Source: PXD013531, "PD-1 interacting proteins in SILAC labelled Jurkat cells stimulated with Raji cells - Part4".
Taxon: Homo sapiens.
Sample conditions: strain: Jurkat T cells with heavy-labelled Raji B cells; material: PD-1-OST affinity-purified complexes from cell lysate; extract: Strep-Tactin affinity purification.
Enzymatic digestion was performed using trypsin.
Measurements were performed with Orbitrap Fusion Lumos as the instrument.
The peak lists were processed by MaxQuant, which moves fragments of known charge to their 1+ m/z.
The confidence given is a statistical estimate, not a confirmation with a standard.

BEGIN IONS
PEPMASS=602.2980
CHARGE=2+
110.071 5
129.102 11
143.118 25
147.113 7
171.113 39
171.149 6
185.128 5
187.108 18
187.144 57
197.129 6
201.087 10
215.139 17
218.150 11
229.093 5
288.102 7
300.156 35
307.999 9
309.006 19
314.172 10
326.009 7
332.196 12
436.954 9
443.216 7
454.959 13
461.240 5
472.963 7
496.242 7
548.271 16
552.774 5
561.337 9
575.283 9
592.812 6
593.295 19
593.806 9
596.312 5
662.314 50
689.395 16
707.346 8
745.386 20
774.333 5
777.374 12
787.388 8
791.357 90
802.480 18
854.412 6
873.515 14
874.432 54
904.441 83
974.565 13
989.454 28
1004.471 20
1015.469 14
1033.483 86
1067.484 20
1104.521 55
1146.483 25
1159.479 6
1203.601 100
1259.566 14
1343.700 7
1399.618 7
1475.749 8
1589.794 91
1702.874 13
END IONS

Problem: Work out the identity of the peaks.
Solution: 185.13 = y1 +R(+10), 332.20 = y2 +F, 461.24 = y3 +E, 548.27 = y4 +S, 662.31 = y5 +N, 791.36 = y6 +E, 904.44 = y7 +L, 1033.48 = y8 +E, 1104.52 = y9 +A, 171.11 = b2 +VA, 300.16 = b3 +E, 774.33 = y6-NH3, 1015.47 = y8-H2O, 143.12 = a2, 593.30 = prec-H2O++, 201.09 = internal-AE, 314.17 = internal-AEL, 443.22 = internal-AELE

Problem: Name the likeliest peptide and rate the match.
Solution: VAELENSEFR(+10) - 0.99

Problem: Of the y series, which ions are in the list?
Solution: y1, y2, y3, y4, y5, y6, y7, y8 and y9.